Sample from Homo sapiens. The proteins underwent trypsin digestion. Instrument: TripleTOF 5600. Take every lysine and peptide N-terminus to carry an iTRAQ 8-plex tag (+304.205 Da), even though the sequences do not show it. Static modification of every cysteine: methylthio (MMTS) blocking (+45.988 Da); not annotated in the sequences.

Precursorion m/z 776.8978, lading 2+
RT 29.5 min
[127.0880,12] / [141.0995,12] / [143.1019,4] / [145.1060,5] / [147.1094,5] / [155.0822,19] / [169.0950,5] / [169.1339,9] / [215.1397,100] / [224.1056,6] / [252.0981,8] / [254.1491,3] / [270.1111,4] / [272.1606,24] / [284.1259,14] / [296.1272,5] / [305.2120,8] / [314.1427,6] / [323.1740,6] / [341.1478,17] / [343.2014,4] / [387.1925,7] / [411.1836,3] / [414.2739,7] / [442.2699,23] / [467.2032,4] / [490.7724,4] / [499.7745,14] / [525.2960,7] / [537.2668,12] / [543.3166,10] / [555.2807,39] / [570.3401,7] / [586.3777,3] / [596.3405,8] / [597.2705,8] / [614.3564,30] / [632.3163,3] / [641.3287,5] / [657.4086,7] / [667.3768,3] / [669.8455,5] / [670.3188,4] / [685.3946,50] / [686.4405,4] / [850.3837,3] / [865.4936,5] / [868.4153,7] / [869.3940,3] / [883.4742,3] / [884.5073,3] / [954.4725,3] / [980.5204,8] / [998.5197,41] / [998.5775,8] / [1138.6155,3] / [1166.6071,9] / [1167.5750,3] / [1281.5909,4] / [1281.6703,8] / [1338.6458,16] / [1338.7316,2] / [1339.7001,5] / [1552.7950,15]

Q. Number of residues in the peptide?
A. The peptide has 13 residues.

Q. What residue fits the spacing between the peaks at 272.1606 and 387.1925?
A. The separation is 115.0319, consistent with aspartate (D) at residue mass 115.0269.

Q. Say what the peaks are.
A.
- y2 +PV, 215.1397
- y3 +G, 272.1606
- y4 +D, 387.1925
- y6 +PA, 555.2807
- y9 +PTD, 868.4153
- b1 +H, 442.2699
- b2 +T, 543.3166
- b3 +A, 614.3564
- b4 +A, 685.3946
- b7 +PTD, 998.5197
- b9 +PA, 1166.6071
- b10²⁺ +D, 641.3287
- b11 +G, 1338.6458
- b11²⁺, 669.8455
- y3-H2O, 254.1491
- y6-H2O, 537.2668
- y9-H2O, 850.3837
- b3-H2O, 596.3405
- b4-H2O, 667.3768
- b6-H2O, 865.4936
- b7-H2O, 980.5204
- b10-H2O²⁺, 632.3163
- a1, 414.2739
- a9, 1138.6155
- precursor, 1552.7950
- internal GP-CO, 127.0880
- internal GP, 155.0822
- internal DGP, 270.1111
- internal DPA, 284.1259
- internal PADG, 341.1478
- tag ion, 305.2120

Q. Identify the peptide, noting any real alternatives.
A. HTAAPTDPADGPV, 0.99

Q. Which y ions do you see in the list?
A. y2, y3, y4, y6 and y9.

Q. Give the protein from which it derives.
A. Proteolipid protein 2 (PLP2, Q04941), residues 140 to 152.

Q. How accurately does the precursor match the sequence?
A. Theoretical m/z 776.8991; mass error -1.6 ppm.

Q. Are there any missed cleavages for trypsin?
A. Count: 0.